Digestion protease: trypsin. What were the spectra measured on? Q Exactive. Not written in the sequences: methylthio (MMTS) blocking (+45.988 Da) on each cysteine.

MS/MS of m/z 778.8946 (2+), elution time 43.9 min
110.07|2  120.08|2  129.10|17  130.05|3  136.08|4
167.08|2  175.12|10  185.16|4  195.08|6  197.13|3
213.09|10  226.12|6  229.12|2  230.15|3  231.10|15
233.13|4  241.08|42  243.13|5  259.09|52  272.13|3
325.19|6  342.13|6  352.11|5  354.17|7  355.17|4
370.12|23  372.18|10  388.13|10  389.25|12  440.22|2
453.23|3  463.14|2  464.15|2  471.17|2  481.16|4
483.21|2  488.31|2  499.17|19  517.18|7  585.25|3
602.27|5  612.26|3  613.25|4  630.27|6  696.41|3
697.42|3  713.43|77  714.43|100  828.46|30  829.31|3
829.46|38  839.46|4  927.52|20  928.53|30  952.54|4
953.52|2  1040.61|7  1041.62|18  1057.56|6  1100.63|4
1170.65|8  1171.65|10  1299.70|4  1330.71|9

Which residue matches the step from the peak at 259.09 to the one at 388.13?
The peaks are 129.04 apart, matching glutamate (E) with residue mass 129.04.

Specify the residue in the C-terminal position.
That is arginine (R).

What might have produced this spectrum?
EEEELVDPQVTLR (confident, 99%)

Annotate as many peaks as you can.
713.43 -> y6, 259.09 -> b2, 241.08 -> b2-H2O, 828.46 -> y7, 370.12 -> b3-H2O, 927.52 -> y8, 499.17 -> b4-H2O, 231.10 -> a2, 389.25 -> y3, 388.13 -> b3, 372.18 -> int EEL, 213.09 -> int DP, 175.12 -> y1, 517.18 -> b4, 1040.61 -> y9, 354.17 -> int EEL-H2O, 325.19 -> int PQV, 630.27 -> b5, 226.12 -> int PQ, 243.13 -> int EL, 602.27 -> a5, 696.41 -> y6-NH3, 612.26 -> b5-H2O, 488.31 -> y4, 440.22 -> int VDPQ

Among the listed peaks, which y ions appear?
y1, y3, y4, y6, y7, y8 and y9.

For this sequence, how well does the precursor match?
The deviation from the calculated m/z of 778.8938 is +1.1 ppm.

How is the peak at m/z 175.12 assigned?
At m/z 175.12: y1, corresponding to the last residue (R), charge 1+.